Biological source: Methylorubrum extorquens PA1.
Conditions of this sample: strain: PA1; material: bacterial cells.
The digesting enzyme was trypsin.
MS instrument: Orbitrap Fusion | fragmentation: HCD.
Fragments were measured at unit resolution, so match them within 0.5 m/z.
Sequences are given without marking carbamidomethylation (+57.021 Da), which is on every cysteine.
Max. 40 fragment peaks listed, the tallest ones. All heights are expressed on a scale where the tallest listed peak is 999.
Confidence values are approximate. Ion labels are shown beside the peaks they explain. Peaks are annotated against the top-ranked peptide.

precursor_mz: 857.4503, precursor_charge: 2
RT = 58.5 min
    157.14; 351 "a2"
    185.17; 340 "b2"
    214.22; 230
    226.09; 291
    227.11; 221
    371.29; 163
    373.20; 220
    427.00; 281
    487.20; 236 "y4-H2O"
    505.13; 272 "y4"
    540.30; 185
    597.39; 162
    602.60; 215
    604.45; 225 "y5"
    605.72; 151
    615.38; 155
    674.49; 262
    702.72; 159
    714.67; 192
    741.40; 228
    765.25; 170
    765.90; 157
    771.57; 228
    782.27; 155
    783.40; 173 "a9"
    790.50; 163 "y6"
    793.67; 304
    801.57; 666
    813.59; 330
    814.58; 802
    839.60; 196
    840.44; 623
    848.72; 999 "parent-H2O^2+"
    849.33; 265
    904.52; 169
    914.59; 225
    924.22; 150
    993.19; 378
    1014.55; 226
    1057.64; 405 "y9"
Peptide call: LAQGGETGPLWVTTQR
Assignment confidence: probable
PTMs: none
Theoretical neutral mass: 1712.8846 Da
Precursor mass error: +0.9 ppm
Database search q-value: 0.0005
Stretches of unproven order: L1-A2, Q3-T7, G8-L10, T13-R16